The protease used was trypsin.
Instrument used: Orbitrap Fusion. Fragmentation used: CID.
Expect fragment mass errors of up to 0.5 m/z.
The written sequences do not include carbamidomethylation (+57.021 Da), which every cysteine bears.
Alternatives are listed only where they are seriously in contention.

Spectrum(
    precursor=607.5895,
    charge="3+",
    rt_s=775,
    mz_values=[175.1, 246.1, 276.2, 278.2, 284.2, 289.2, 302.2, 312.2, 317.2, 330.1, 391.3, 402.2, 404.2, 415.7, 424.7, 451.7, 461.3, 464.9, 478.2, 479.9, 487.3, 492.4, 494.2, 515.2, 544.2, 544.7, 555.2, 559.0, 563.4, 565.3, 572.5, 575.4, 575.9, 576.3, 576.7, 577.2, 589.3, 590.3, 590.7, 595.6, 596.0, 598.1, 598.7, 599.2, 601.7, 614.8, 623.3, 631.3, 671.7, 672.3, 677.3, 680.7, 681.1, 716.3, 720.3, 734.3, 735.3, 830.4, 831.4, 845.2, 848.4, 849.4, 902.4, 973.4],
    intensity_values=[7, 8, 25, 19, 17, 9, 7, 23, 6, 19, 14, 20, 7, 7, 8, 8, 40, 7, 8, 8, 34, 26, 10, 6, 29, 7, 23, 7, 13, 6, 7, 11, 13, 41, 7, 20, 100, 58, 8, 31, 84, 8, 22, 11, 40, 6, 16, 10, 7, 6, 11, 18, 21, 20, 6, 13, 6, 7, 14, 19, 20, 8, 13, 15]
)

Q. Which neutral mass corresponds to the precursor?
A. 1819.747 Da; that is (m/z − 1.00728) times 3.

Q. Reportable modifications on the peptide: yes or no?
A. None.

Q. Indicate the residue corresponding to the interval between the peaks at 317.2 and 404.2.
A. Observed 87.0, residue mass 87.0, matched to serine (S).

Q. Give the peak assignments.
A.
y1+ +R	175.1
y2+ +A	246.1
y3+ +A	317.2
y4+ +S	404.2
y5+ +G	461.3
y6+ +D	576.3
y7+ +T	677.3
y8+ +G	734.3
y9+ +N	848.4
y9++	424.7
b6+	716.3
b7+ +E	845.2
b8+ +G	902.4
b9+ +A	973.4
b9++	487.3
b12++ +NGT	623.3
b13++ +D	680.7
y9-H2O+	830.4
y9-NH3+	831.4
y9-H2O++	415.7
y11-H2O++	479.9
b3-NH3+	312.2
b9-H2O++	478.2
b13-H2O++	671.7
b10++ or y12-H2O++	544.2
prec-H2O+++	601.7
y8+ 13C	735.3
y9+ 13C	849.4

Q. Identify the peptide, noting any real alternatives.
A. RGDEEEEGANGTDGSAAR
Match probability: 0.99